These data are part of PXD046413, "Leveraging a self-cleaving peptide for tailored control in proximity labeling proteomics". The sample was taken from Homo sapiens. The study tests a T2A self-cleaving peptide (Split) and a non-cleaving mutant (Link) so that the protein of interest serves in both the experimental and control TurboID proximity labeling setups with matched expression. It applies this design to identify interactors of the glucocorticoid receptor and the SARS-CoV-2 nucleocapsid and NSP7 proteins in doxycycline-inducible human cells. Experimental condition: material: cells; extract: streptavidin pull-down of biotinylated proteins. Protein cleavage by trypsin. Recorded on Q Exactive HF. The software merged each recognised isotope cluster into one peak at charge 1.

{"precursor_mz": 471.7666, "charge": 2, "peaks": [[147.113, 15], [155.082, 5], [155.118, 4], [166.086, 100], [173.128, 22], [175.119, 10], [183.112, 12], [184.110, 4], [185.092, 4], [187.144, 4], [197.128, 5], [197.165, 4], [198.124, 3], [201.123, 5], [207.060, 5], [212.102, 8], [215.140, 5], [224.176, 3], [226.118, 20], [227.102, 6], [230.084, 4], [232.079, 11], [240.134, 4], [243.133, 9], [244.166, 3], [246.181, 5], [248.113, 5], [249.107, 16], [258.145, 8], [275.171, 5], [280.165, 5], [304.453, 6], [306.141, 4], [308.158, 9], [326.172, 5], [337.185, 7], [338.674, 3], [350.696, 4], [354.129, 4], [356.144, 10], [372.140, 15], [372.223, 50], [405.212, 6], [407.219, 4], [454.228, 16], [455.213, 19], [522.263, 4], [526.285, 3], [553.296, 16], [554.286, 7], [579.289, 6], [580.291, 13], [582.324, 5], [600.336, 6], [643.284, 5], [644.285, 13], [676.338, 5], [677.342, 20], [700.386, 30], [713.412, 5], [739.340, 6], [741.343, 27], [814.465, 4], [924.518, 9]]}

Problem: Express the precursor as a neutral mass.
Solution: First m/z − 1.00728, then × 2: 941.519 Da.

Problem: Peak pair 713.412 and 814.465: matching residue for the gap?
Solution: The residue mass of threonine (T) is 101.048, which matches the gap of 101.053.

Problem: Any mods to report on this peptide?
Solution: No, none to report.

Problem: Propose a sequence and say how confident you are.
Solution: QTLEVPQK (prob. 99%)

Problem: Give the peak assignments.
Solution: y1 (147.113); y2 (275.171); y3 (372.223); y5 (600.336); y6 (713.412); y7 (814.465); y2-NH3 (258.145); y5-H2O (582.324); b2-H2O (212.102); b3-NH3 (326.172); b4-H2O (454.228); b4-NH3 (455.213); b5-H2O (553.296); b5-NH3 (554.286)